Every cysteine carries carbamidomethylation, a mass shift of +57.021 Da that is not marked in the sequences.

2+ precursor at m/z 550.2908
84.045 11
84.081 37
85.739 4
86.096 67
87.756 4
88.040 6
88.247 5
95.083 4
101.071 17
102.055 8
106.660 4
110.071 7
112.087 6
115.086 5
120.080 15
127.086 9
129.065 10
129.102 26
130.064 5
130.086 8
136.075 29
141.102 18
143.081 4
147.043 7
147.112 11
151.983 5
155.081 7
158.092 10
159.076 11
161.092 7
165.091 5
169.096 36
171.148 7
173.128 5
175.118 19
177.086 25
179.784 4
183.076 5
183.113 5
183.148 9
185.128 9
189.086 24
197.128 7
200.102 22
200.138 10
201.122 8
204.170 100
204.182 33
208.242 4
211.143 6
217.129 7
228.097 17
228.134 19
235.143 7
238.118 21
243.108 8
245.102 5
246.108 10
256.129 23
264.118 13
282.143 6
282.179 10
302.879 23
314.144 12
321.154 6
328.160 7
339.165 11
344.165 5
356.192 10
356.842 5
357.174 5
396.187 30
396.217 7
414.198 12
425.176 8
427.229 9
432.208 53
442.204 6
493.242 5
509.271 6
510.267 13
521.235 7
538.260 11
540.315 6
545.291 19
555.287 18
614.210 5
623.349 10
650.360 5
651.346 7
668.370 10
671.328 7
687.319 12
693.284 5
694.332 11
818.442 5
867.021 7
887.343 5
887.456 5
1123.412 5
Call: GAAQNIIPASTG
Certainty: very high, 99%
Molecular formula: C46H78N14O17
Calculated monoisotopic mass: 1098.5669 Da
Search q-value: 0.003
Precursor neutral mass: 1098.567 Da
Peptide ends: one end was not made by the enzyme
Residues whose order the peaks leave open: G1-A2, P8-A9, T11-G12
Fragment matches: immonium Q-NH3 (84.045), immonium L/I (86.096), a2 (101.071), b2 (129.065), y2-H2O (159.076), y2 (177.086), b3 (200.102), int PAS-H2O (238.118), y3-H2O (246.108), int PAS (256.129), y3 (264.118), int IPA (282.179), int AQN (314.144), b4 (328.160), int QNI (356.192), int PAST (357.174), y5-H2O (414.198), b5-NH3 (425.176), int AQNI (427.229), y5 (432.208), b5 (442.204), b6-NH3 (538.260), y6 (545.291), b6 (555.287), b7-H2O (650.360), b7-NH3 (651.346), b7 (668.370), b9-H2O (818.442)

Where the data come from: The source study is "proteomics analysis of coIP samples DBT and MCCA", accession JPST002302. This one is from Mus musculus. Experimental condition: genotype: wild type; treatment: anti-DBT antibody pull-down. Cleaved with trypsin. Spectra were acquired by HCD fragmentation; the instrument was Q Exactive.